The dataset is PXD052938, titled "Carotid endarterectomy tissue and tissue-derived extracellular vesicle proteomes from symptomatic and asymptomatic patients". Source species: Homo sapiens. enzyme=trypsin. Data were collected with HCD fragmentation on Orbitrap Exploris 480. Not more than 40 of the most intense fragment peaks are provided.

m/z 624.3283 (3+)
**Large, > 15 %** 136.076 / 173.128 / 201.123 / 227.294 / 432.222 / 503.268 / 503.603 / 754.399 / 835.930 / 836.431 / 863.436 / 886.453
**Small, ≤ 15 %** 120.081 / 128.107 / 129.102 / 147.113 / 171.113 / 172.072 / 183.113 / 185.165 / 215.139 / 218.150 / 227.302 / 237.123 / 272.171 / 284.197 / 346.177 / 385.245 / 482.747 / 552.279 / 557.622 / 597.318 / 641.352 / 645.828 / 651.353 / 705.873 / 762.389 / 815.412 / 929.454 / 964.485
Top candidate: VTYPEENRIFYLQAK (very high)
Molecular formula: C87H131N21O25; Calculated monoisotopic mass: 1869.9625 Da; Mass error: +0.3 ppm; Bonds covered: 7 of 14; Source protein: Urea transporter 1 (SLC14A1, Q13336); Position in protein: 367-381; Observed mass: 1869.963 Da; Residues the ladder does not order: E6-Q13
Matched peaks: 120.081 (immonium F) | 129.102 (y1-18) | 136.076 (immonium Y) | 147.113 (y1) | 173.128 (a2) | 183.113 (b2-18) | 201.123 (b2) | 218.150 (y2) | 346.177 (b3-18) | 503.268 (y12^3) | 503.603 (y12^3 iso1) | 552.279 (int. FYLQ) | 557.622 (y13^3) | 641.352 (y10^2) | 705.873 (y11^2) | 754.399 (y12^2) | 835.930 (y13^2) | 836.431 (y13^2 iso1) | 886.453 (y14^2)